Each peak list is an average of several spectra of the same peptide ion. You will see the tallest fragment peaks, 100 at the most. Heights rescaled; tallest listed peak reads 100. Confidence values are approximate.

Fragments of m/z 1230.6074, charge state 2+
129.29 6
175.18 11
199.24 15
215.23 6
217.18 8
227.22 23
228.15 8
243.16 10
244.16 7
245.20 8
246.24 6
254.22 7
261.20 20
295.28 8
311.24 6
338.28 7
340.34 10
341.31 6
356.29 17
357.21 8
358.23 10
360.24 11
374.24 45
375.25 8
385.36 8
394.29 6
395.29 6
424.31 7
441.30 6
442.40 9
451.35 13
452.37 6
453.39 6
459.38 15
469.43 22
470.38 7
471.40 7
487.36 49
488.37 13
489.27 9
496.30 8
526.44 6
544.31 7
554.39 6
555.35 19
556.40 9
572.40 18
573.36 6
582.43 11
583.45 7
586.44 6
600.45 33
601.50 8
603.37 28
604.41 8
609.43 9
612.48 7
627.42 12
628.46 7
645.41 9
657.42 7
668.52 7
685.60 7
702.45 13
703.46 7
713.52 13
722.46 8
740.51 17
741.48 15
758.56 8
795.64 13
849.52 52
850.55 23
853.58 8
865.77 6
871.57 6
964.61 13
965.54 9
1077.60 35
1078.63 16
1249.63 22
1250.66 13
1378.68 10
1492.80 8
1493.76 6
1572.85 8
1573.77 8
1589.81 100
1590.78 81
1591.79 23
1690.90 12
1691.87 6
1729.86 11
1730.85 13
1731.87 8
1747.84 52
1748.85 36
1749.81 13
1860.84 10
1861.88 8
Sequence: LLMELIGTPNEGDLDFVNENAR (99%)
Calculated mass: 2459.2002 Da | Matched intensity: 66% | Order not fixed by the main ion series: G12-D13
Peak labels:
| m/z | ion |
|---|---|
| 175.18 | y1 |
| 246.24 | y2 |
| 360.24 | y3 |
| 489.27 | y4 |
| 603.37 | y5 |
| 702.45 | y6 |
| 849.52 | y7 |
| 964.61 | y8 |
| 1077.60 | y9 |
| 1249.63 | y11 |
| 1378.68 | y12 |
| 1492.80 | y13 |
| 1589.81 | y14 |
| 795.64 | y14++ |
| 1690.90 | y15 |
| 1747.84 | y16 |
| 1860.84 | y17 |
| 227.22 | b2 |
| 358.23 | b3 |
| 487.36 | b4 |
| 600.45 | b5 |
| 713.52 | b6 |
| 871.57 | b8 |
| 586.44 | y5-NH3 |
| 1572.85 | y14-NH3 |
| 1729.86 | y16-H2O |
| 1730.85 | y16-NH3 |
| 340.34 | b3-H2O |
| 469.43 | b4-H2O |
| 582.43 | b5-H2O |
| 853.58 | b8-H2O |
| 199.24 | a2 |
| 459.38 | a4 |
| 572.40 | a5 |
| 685.60 | a6 |
| 470.38 | b4-H2O isotope |
| 488.37 | b4 isotope |
| 601.50 | b5 isotope |
| 604.41 | y5 isotope |
| 703.46 | y6 isotope |
| 850.55 | y7 isotope |
| 965.54 | y8 isotope |
| 1078.63 | y9 isotope |
| 1250.66 | y11 isotope |
| 1493.76 | y13 isotope |
| 1573.77 | y14-NH3 isotope |
| 1590.78 | y14 isotope |
| 1691.87 | y15 isotope |
| 1731.87 | y16-NH3 isotope |
| 1748.85 | y16 isotope |
| 1861.88 | y17 isotope |

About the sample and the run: Taxonomy: Zea mays. These are HCD spectra. The fragment scans are low resolution (about ±0.5 m/z).